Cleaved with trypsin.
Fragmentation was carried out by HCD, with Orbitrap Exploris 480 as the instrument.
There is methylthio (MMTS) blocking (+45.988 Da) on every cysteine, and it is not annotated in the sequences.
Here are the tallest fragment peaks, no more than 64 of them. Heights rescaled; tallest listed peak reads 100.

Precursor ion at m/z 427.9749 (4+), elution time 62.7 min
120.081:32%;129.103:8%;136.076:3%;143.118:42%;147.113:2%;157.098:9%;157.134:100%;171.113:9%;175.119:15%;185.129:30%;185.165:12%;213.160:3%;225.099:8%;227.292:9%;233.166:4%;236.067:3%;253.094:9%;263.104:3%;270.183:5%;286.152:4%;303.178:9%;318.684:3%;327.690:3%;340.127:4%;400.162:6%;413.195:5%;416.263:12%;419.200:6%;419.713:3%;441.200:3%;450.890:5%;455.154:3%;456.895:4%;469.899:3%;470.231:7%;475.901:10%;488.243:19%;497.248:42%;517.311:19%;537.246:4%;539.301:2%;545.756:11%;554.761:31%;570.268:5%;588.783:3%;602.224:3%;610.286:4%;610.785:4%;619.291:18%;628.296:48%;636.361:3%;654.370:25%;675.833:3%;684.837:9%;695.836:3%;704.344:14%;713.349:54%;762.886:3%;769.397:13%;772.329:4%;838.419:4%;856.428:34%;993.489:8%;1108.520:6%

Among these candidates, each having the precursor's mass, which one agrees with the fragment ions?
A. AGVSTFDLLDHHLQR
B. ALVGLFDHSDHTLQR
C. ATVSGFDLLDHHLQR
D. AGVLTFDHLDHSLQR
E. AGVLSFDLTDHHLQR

B, namely ALVGLFDHSDHTLQR. For the b and y ions, the match counts are 3 for A, 21 for B, 3 for C, 5 for D and 5 for E.

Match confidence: 0.99
Fragment matches: 157.134 -> a2 | 713.349 -> y12++ | 628.296 -> y10++ | 497.248 -> y8++ | 143.118 -> internal-GL-CO | 856.428 -> y7 | 120.081 -> imm(F) | 554.761 -> y9++ | 185.129 -> b2 | 654.370 -> y5 | 488.243 -> y8-H2O++ | 517.311 -> y4 | 619.291 -> y10-H2O++ | 175.119 -> y1 | 704.344 -> y12-H2O++ | 769.397 -> y6 | 185.165 -> internal-LV-CO | 416.263 -> y3 | 545.756 -> y9-H2O++ | 475.901 -> y12+++ | 157.098 -> internal-VG | 253.094 -> internal-DH | 684.837 -> y11++ | 303.178 -> y2 | 171.113 -> internal-GL | 129.103 -> internal-VG-CO | 225.099 -> internal-HS | 993.489 -> y8 | 400.162 -> internal-FDH | 1108.520 -> y9 | 419.200 -> y10+++ | 270.183 -> internal-LVG | 838.419 -> y7-H2O | 456.895 -> y11+++ | 340.127 -> internal-DHS | 286.152 -> y7+++ | 318.684 -> y5-H2O++ | 675.833 -> y11-H2O++ | 263.104 -> internal-FD | 636.361 -> y5-H2O | 419.713 -> y7-H2O++ | 327.690 -> y5++ | 455.154 -> internal-DHSD | 762.886 -> y13++ | 213.160 -> internal-LV